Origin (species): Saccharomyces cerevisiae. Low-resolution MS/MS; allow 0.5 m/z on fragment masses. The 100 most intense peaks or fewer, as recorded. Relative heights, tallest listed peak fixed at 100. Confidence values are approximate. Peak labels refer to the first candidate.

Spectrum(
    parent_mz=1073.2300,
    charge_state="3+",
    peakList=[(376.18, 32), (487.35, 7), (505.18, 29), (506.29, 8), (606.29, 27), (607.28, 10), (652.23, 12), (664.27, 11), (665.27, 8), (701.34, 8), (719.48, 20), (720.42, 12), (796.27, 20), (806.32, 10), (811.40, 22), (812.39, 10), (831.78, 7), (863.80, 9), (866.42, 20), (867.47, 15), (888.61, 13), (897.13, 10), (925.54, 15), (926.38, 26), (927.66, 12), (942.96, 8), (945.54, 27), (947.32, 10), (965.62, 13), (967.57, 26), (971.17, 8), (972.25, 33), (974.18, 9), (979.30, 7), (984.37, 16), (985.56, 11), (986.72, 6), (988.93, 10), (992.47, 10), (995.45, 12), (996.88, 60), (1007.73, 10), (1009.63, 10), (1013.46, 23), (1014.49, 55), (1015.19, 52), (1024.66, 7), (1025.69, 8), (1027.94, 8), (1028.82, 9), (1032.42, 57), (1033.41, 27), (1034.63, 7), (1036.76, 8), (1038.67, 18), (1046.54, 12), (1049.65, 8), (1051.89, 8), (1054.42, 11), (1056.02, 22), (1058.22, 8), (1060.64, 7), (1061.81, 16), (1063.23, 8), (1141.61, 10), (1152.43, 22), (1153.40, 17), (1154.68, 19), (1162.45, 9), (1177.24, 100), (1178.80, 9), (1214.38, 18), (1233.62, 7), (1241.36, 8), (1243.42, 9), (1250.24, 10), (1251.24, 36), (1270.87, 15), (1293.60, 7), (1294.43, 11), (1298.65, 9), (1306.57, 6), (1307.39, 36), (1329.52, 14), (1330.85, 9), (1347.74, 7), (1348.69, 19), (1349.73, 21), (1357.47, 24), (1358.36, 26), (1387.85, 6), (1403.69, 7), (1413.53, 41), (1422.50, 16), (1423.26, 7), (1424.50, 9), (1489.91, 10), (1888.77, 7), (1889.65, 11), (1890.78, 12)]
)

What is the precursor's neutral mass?
3216.668 Da, from (m/z − 1.00728) × 3.

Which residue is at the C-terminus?
That is lysine (K).

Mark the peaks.
y1 +K[TMT6plex] at 376.18, y2 +E at 505.18, y3 +T at 606.29, y4 +L at 719.48, y5 +F at 866.42, y6 +F at 1013.46, y7 +Q at 1141.61, y9 +ST at 1329.52, b4 at 664.27, b5 +F at 811.40, b6 +D at 926.38, b8 +PE at 1152.43, b14 2+ at 888.61, b15 +L at 1888.77, b16 2+ +S at 988.93, b20 2+ at 1250.24, b21 2+ +L at 1306.57, y2-H2O at 487.35, y4-H2O at 701.34, y16-H2O 2+ at 1024.66, y6-H2O or a7 at 995.45, y2 isotope at 506.29, y3 isotope at 607.28, y4 isotope at 720.42, b5 isotope at 812.39, b8 isotope at 1153.40

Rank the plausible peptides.
1) [TMT6plex]-SM[Oxidation]TVFDPEPVQLADLSTQFFLTEK[TMT6plex], probability 0.99

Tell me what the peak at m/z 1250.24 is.
Ion b20 2+ is the peak at m/z 1250.24: the first 20 residues (SMTVFDPEPVQLADLSTQFF), charge 2+.

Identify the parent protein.
Ubiquitin-activating enzyme E1 1 (UBA1, P22515), residues 62 to 85.

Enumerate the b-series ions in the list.
b4, b5, b6, b8, b14, b15, b16, b20 and b21.